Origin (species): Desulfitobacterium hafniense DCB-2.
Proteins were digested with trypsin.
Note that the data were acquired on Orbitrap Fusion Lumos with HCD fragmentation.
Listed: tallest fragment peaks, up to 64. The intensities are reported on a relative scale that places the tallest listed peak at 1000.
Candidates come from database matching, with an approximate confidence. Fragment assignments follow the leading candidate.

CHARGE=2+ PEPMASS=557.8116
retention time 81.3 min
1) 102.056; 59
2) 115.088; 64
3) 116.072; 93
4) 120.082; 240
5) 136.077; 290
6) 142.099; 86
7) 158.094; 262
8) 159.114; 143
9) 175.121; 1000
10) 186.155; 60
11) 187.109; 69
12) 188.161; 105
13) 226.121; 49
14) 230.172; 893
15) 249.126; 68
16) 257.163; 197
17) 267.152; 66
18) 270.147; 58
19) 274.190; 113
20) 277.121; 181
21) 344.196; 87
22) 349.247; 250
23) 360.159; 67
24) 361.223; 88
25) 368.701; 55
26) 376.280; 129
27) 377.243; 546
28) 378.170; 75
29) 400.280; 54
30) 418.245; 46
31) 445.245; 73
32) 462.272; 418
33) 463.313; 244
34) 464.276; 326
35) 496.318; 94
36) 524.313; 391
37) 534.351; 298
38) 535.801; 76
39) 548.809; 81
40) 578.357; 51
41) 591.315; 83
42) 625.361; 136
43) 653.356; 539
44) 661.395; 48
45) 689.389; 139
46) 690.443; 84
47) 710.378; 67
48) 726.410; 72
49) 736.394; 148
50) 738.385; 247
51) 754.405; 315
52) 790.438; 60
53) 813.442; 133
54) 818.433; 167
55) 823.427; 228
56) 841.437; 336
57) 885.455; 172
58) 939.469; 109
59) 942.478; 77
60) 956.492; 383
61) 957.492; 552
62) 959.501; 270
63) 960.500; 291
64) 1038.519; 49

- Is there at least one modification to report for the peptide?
  Yes, as follows: a TMT 6/10/11-plex tag on the N-terminus.

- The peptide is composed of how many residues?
  Number of residues: 7.

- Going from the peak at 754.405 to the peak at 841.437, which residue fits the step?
  That is a gap of 87.032, so it matches serine (S) (residue mass 87.032).

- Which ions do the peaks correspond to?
    175.121 y1+ +R
  274.190 y2+ +V
  361.223 y3+ +S
  462.272 y4+ +T
  591.315 y5+ +E
  738.385 y6+ +F
  377.243 b1+ +(+229.16)-F
  524.313 b2+ +F
  653.356 b3+ +E
  754.405 b4+ +T
  841.437 b5+ +S
  158.094 y1-NH3+
  257.163 y2-NH3+
  344.196 y3-NH3+
  445.245 y4-NH3+
  736.394 b4-H2O+
  823.427 b5-H2O+
  349.247 a1+
  496.318 a2+
  625.361 a3+
  726.410 a4+
  813.442 a5+
  548.809 precursor-H2O++
  159.114 internal-SV-CO
  187.109 internal-SV
  249.126 internal-FE-CO
  277.121 internal-FE
  360.159 internal-FET-H2O
  378.170 internal-FET
  102.056 immonium E
  120.082 immonium F
  230.172 intact tag

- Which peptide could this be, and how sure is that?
  1) (+229.16)-FFETSVR, probability 0.99

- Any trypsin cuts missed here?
  Count: 0.

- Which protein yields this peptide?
  YicC family protein (Dhaf_3896, B8FSC4), residues 27 to 33.